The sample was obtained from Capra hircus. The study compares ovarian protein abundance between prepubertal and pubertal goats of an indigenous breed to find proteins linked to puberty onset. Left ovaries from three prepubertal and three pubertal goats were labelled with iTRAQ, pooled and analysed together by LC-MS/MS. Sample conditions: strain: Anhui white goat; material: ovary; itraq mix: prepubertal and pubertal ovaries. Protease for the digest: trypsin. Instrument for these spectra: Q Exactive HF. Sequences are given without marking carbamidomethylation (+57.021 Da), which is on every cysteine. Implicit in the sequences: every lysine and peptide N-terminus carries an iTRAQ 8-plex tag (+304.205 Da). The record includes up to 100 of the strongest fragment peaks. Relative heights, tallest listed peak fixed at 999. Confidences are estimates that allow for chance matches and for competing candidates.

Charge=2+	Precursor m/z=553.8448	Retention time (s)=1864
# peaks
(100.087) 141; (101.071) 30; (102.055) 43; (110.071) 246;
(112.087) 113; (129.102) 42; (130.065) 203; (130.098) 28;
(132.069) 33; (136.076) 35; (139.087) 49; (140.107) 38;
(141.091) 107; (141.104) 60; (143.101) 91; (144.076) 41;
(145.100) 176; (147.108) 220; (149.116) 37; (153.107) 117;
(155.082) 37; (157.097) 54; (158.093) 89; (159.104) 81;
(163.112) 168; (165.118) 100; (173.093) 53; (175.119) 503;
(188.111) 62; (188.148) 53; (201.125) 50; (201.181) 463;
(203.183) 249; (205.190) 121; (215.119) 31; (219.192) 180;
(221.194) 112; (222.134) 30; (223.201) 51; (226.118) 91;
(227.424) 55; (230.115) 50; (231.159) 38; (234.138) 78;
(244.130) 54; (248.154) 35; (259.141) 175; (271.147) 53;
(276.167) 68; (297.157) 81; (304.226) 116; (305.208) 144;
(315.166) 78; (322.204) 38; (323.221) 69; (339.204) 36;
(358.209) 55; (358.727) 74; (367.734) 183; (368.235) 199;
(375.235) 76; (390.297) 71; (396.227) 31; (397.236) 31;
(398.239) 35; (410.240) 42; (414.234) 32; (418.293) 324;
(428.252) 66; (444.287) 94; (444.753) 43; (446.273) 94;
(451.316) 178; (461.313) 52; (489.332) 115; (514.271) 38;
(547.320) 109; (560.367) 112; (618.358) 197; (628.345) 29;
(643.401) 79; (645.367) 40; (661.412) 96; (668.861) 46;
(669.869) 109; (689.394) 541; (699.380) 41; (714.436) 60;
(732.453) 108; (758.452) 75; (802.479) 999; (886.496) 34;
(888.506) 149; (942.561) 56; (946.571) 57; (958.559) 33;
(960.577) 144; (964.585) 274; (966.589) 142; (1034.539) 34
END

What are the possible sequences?
LAATAVTR
Probability: 0.99
Close rivals: none found

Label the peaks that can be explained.
y1 (175.119), y2 (276.167), y3 (375.235), y4 (446.273), y5 (547.320), y6 (618.358), y7 (689.394), b1 (418.293), b2 (489.332), b3 (560.367), b4 (661.412), b5 (732.453), y1-NH3 (158.093), y2-NH3 (259.141), y3-NH3 (358.209), b4-H2O (643.401), b5-H2O (714.436), a1 (390.297), int AAT-H2O (226.118), int AAT (244.130), int AATA (315.166), immonium R-NH3 (112.087)

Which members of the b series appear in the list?
b1, b2, b3, b4 and b5.